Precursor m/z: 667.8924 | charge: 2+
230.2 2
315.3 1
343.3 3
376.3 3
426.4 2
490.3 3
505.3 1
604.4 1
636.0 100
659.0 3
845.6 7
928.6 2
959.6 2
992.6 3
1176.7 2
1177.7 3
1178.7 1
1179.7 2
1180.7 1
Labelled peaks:
845.6 y6
376.3 y1
490.3 b2
343.3 b1
992.6 y7
659.0 precursor-H2O²⁺
959.6 b7
505.3 y2
604.4 y3
315.3 a1
Best match: (tmt)-LM(ox)PGSVEK(tmt)
Chance of being right: 0.90
Mods: a TMT 6/10/11-plex tag on the N-terminus, oxidation on M2 and a TMT 6/10/11-plex tag on K8; Mass error: +1.6 ppm; Share of listed intensity explained: 19%; Cleavages seen: 5 of 7; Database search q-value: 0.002; Source protein: Rho guanine nucleotide exchange factor 6 (ARHGEF6, Q15052); Protein's organism: Homo sapiens; Order not shown by the fragments: P3-S5

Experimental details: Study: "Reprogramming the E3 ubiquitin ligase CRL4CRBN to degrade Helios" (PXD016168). Taxonomy: Homo sapiens. The protein sample was treated with trypsin for digestion. Instrument used: Orbitrap Fusion Lumos. Fragmentation used: CID. Expect fragment mass errors of up to 0.5 m/z.